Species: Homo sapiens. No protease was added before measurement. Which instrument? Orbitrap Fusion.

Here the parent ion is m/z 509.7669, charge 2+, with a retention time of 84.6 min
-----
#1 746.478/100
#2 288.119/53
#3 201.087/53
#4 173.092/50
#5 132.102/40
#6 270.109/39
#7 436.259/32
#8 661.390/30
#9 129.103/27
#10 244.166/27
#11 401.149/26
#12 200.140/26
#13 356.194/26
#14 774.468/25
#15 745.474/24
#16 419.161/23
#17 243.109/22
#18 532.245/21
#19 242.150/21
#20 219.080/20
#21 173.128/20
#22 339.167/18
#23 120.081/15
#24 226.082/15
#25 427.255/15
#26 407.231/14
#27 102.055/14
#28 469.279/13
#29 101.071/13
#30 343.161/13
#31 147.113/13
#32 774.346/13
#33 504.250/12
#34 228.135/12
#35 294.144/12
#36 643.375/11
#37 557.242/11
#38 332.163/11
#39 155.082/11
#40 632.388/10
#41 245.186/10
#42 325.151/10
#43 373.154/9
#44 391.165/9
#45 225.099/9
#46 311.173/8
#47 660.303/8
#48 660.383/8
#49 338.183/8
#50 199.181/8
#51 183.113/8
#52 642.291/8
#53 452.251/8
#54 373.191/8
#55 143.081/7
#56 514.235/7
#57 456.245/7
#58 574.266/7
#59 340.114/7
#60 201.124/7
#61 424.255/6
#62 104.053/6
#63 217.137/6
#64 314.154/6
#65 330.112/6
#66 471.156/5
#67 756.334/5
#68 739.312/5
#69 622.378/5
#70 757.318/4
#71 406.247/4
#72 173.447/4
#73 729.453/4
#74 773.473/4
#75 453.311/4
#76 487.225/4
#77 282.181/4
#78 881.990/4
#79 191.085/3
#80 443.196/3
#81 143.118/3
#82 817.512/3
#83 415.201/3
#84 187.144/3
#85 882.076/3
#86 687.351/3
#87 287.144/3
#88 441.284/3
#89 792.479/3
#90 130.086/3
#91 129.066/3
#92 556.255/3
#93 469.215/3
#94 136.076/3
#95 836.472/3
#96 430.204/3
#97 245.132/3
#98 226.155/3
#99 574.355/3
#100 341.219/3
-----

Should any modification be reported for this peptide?
Negative.

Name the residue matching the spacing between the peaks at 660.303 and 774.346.
Peak-to-peak difference 114.043; matches asparagine (N), residue mass 114.043.

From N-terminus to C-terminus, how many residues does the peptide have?
A total of 9 residues.

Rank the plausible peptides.
AESMIQNLI
Conf.: near certain, 99%
Could also be: none found

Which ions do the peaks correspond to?
Imm-Q: 101.071
Imm-E: 102.055
Imm-M: 104.053
y1: 132.102
a2: 173.092
b2: 201.087
y2: 245.186
b3-H2O: 270.109
b3: 288.119
int SMI-H2O: 314.154
int SMI: 332.163
y3-H2O: 341.219
int IQN: 356.194
int MIQ: 373.191
a4: 391.165
b4-H2O: 401.149
b4: 419.161
y4-H2O: 469.279
a5: 504.250
b5-H2O: 514.235
b5: 532.245
b6-H2O: 642.291
b6: 660.303
b7-H2O: 756.334
b7-NH3: 757.318
b7: 774.346

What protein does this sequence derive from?
Protein diaphanous homolog 3 (DIAPH3, Q9NSV4), residues 750 to 758.

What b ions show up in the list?
b2, b3, b4, b5, b6 and b7.